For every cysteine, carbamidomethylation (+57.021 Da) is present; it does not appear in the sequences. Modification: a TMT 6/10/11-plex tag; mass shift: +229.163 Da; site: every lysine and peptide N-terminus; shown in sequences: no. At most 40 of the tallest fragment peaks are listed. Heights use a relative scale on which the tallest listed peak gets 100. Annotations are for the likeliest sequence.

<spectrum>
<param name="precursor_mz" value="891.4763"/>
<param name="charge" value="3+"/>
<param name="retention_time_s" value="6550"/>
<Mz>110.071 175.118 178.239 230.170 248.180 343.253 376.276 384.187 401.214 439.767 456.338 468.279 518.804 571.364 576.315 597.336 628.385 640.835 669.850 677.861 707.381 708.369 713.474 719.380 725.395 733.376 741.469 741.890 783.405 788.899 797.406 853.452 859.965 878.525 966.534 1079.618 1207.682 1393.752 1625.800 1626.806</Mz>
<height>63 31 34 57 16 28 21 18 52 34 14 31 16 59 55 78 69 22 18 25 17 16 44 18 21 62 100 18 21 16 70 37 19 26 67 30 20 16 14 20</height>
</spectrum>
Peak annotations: 741.469 b5; 597.336 y5; 797.406 b13++; 628.385 b4; 966.534 y8; 110.071 imm(H); 733.376 b12++; 571.364 b3; 230.170 whole tag; 576.315 b9++; 401.214 y3; 713.474 a5; 853.452 y7; 439.767 b6++; 468.279 b7++; 175.118 y1; 1079.618 y9; 343.253 b1; 878.525 b6; 640.835 b10++; 725.395 y6; 1207.682 y10; 384.187 y3-NH3; 707.381 y6-H2O; 518.804 b8++; 708.369 y6-NH3; 788.899 b13-NH3++; 456.338 b2
Potential peptides:
- IIDGIHGTDEGQQILQQPVPER, very strong
Modifications: only the fixed ones; Precursor error: -2.3 ppm; Bond coverage: 18 of 21; Species: Felis catus

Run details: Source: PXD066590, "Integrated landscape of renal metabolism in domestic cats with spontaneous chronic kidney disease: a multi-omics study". Derived from Felis catus. Conditions of this sample: material: kidney cortex. Digestion protease: trypsin. Analysis was carried out on Orbitrap Fusion Lumos.